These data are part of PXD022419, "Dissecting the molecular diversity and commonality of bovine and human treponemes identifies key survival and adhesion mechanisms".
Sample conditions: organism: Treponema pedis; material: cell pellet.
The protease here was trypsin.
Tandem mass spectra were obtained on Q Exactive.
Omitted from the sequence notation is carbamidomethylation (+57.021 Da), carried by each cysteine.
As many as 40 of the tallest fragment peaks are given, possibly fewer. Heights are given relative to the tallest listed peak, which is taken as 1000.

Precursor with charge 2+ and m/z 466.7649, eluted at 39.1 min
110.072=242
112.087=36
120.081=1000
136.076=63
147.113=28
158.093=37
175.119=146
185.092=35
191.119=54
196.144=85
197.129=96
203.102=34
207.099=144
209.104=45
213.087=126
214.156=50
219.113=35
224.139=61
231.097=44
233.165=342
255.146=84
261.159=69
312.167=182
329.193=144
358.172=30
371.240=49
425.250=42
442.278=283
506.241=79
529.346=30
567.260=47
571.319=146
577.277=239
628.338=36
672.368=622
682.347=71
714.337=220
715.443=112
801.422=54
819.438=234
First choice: LFTEIGPR
Estimated probability: 99%
Close rivals: -
PTMs: none
Elemental formula: C43H69N11O12
Calculated mass: 931.5127 Da
Share of listed intensity explained: 66%
Ion assignments:
- immonium R-NH3, 112.087
- immonium F, 120.081
- y1-NH3, 158.093
- y1, 175.119
- int(TE-CO), 203.102
- int(TE-H2O), 213.087
- int(TE), 231.097
- a2, 233.165
- y2-NH3, 255.146
- b2, 261.159
- y3-NH3, 312.167
- y3, 329.193
- y4-NH3, 425.250
- y4, 442.278
- y5, 571.319
- y6, 672.368
- y7-H2O, 801.422
- y7, 819.438